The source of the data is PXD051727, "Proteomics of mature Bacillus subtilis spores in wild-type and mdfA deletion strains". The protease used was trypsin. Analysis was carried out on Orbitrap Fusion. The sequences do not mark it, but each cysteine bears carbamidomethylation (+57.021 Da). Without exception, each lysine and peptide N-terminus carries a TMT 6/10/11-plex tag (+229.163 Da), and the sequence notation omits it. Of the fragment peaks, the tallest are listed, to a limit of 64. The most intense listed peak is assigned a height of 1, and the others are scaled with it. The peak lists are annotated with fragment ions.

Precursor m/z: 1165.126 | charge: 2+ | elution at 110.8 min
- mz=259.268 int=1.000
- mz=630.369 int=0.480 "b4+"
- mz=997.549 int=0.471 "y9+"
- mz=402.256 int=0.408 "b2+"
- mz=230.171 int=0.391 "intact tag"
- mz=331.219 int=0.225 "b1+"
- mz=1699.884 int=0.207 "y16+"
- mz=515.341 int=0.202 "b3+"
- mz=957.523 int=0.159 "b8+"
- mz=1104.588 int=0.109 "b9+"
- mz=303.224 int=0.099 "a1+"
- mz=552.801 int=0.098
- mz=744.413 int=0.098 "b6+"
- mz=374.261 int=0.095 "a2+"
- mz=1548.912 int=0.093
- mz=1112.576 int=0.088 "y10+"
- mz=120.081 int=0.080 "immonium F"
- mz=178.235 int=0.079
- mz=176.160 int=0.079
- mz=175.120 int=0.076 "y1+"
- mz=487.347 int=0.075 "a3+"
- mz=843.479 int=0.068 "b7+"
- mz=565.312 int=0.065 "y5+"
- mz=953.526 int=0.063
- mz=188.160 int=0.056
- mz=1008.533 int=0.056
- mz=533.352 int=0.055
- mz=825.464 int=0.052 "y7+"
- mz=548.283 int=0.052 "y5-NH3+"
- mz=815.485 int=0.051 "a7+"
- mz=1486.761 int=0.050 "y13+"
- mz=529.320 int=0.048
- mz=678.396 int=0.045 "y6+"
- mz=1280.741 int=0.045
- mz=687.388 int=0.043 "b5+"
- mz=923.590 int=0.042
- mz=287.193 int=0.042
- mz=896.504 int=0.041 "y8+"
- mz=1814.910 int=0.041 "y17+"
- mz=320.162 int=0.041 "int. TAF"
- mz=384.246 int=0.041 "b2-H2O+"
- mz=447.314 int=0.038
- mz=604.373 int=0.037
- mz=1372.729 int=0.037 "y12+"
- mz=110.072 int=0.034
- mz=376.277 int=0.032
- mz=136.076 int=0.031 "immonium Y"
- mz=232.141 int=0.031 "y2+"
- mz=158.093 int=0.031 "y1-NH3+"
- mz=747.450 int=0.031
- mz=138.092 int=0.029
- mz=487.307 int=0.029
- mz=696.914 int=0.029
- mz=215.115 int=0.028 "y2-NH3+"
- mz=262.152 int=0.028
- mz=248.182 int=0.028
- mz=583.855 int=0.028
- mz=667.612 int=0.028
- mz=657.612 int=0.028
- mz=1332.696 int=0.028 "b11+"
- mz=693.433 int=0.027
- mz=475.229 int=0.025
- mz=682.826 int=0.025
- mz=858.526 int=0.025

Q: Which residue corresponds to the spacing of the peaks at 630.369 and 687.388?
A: The match is glycine (G): gap 57.019, residue mass 57.021.

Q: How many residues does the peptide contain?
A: 20 residues in total.

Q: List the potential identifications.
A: TALDGGVNFIDTAFIYGLGR
Chance of being right: 99%

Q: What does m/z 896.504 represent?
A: m/z 896.504 represents y8+, namely the last 8 residues (AFIYGLGR), charge 1+.